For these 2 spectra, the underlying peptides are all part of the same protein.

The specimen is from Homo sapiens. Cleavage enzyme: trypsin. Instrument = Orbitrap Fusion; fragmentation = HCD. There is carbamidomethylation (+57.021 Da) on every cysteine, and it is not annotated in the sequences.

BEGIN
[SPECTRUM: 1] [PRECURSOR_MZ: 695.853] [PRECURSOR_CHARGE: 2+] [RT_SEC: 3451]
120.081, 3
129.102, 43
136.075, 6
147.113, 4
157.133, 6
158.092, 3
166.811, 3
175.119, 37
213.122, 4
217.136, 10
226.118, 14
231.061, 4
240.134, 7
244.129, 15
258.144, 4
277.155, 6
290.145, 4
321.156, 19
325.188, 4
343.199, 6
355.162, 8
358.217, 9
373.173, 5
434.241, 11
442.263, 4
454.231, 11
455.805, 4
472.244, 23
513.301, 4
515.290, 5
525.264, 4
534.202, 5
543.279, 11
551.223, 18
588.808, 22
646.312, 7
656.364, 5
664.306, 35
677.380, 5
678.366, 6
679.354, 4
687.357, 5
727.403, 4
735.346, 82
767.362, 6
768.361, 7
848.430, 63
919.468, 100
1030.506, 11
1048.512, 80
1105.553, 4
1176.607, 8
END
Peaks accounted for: 175.12 is y1 +R; 290.15 is y2 +D; 551.22 is y4 +CT; 664.31 is y5 +L; 735.35 is y6 +A; 848.43 is y7 +L; 919.47 is y8 +A; 1048.51 is y9 +E; 1176.61 is y10 +K; 588.81 is y10²⁺; 646.31 is y11²⁺ +D; 343.20 is b3 +VDK; 472.24 is b4 +E; 543.28 is b5 +A; 656.36 is b6 +L; 727.40 is b7 +A; 158.09 is y1-NH3; 534.20 is y4-NH3; 1030.51 is y9-H2O; 325.19 is b3-H2O; 454.23 is b4-H2O; 525.26 is b5-H2O; 240.13 is internal-KE-H2O; 244.13 is internal-DK; 258.14 is internal-KE; 355.16 is internal-DKE-H2O; 373.17 is internal-DKE
Shortlist:
1) VDKEALALCTDR: 0.99

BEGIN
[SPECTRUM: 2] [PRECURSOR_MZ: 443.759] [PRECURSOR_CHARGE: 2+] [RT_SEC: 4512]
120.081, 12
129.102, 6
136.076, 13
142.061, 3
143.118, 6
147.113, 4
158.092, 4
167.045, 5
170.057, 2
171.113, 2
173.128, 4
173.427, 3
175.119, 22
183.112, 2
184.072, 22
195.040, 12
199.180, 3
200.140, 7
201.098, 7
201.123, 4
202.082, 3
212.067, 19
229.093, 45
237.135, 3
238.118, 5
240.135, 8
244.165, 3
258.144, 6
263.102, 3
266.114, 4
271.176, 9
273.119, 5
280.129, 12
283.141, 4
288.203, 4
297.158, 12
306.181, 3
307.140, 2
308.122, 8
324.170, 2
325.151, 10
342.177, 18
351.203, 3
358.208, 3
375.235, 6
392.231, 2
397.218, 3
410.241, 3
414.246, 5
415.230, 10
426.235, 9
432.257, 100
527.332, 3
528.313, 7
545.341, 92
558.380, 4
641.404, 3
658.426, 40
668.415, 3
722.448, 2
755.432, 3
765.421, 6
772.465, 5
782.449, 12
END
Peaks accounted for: 175.12 is y1 +R; 288.20 is y2 +L; 375.24 is y3 +S; 432.26 is y4 +G; 545.34 is y5 +L; 658.43 is y6 +L; 772.47 is y7 +N; 229.09 is b2 +NN; 342.18 is b3 +L; 158.09 is y1-NH3; 271.18 is y2-NH3; 358.21 is y3-NH3; 414.25 is y4-H2O; 415.23 is y4-NH3; 527.33 is y5-H2O; 528.31 is y5-NH3; 641.40 is y6-NH3; 212.07 is b2-NH3; 324.17 is b3-H2O; 325.15 is b3-NH3; 201.10 is a2; 143.12 is internal-LG-CO; 171.11 is internal-LG; 173.13 is internal-SL-CO; 183.11 is internal-SL-H2O; 201.12 is internal-SL; 240.14 is internal-LGS-H2O; 258.14 is internal-LGS
Shortlist:
1) NNLLGSLR: 0.99

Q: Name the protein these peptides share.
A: Triacylglycerol hydrolase DDHD2 (DDHD2, O94830).

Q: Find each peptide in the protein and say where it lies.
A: VDKEALALCTDR (411-422), NNLLGSLR (588-595).

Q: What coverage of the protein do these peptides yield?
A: The peptides include 20 of the 711 residues of the protein (3%).